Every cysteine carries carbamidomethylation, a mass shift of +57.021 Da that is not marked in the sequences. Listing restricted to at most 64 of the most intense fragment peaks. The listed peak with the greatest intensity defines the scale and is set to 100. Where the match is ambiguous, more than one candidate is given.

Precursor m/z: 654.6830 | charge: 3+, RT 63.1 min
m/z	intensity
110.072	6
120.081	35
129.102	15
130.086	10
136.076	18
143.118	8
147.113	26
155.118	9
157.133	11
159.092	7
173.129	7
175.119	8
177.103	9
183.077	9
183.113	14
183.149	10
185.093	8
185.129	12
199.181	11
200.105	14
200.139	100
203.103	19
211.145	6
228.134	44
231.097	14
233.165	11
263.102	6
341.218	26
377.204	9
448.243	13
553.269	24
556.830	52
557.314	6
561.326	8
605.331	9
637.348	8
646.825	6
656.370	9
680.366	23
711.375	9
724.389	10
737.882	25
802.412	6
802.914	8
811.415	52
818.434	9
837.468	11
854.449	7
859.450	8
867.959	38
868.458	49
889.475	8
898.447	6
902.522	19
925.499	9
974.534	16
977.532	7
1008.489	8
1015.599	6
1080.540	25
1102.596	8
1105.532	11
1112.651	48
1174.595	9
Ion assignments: 110.07 imm(H), 120.08 imm(F), 129.10 y(1)-H2O, 130.09 y(1)-NH3, 136.08 imm(Y), 147.11 y(1), 157.13 int(IA-CO), 185.13 int(IA), 200.14 a(2), 203.10 int(TE-CO), 228.13 b(2), 231.10 int(TE), 263.10 int(FD), 341.22 b(3), 377.20 y(3), 448.24 y(4), 561.33 y(5), 680.37 y(12)^2, 724.39 y(6), 737.88 y(13)^2, 802.41 y(14)-H2O^2, 802.91 y(14)-H2O^2 iso1, 811.42 y(14)^2, 837.47 y(7), 859.45 y(15)-NH3^2, 867.96 y(15)^2, 868.46 y(15)^2 iso1, 974.53 y(8), 1102.60 y(9)
Assignment: NLLFDSGLQHLYIATEK (99%)
Modified residues: none
Calculated monoisotopic mass: 1961.0258 Da
Matched intensity: 59%
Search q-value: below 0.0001
Neutral mass: 1961.027 Da

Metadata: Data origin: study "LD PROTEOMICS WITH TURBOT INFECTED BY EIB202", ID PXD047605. The biological material was derived from Scophthalmus maximus. The sample: material: liver lipid droplets; time: 48 hours post-injection; treatment: PBS injection (control). Cleavage enzyme: trypsin. The instrument in this experiment was Q Exactive HF; ions were fragmented by HCD.